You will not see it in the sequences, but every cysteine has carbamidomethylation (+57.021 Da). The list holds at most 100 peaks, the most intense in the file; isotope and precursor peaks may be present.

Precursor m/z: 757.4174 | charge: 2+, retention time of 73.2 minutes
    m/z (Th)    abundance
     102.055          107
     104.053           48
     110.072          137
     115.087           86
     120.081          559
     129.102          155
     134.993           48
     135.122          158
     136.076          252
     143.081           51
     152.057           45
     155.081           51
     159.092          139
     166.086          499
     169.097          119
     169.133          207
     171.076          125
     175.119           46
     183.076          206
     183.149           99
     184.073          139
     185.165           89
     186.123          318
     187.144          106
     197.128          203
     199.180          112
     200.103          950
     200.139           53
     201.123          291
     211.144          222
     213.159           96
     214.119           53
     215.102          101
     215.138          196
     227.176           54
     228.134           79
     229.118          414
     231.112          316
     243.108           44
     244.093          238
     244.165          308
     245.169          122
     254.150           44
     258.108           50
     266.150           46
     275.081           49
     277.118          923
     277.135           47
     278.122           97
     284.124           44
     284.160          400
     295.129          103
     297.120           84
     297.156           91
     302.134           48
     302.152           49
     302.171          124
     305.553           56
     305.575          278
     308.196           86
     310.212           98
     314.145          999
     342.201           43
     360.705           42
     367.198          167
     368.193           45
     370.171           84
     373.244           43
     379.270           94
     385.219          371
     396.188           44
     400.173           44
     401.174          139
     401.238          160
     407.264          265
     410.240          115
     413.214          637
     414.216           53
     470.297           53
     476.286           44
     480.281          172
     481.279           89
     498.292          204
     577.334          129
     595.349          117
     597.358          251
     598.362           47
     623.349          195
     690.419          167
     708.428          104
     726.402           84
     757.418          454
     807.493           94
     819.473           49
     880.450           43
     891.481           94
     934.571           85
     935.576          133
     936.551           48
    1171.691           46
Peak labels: 166.09 (y1 +F) | 295.13 (y2 +E) | 891.48 (y8) | 200.10 (b2 +AQ) | 314.15 (b3 +N) | 413.21 (b4 +V) | 623.35 (b6 +PL) | 819.47 (b8 +PV) | 277.12 (y2-H2O) | 183.08 (b2-NH3) | 297.12 (b3-NH3) | 396.19 (b4-NH3) | 385.22 (a4) | 757.42 (precursor(2+)) | 266.15 (internal PVS-H2O) | 284.16 (internal PVS) | 302.17 (internal STL) | 308.20 (internal PLP) | 310.21 (internal VPL) | 342.20 (internal LVE) | 401.24 (internal VSTL) | 407.26 (internal VPLP) | 498.29 (internal PVSTL) | 597.36 (internal PVSTLV) | 102.06 (immonium E) | 120.08 (immonium F) | 278.12 (y2-H2O isotope) | 414.22 (b4 isotope) | 598.36 (internal PVSTLV isotope)
Assignment: AQNVPLPVSTLVEF
Chance of being right: 0.99
Monoisotopic mass: 1512.8188 Da
Matched intensity: 50%
Cleavages seen: 7 of 13
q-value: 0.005
Protein: Alpha-2-HS-glycoprotein (Ahsg, P29699)
Neutral mass: 1512.820 Da
Cleavage: one end was not made by the enzyme

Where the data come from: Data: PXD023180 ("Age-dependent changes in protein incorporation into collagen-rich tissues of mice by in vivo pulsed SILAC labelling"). Organism: Mus musculus. Sample conditions: treatment: pulsed SILAC heavy lysine diet. Proteins were proteolysed with trypsin. Fragmentation technique: HCD.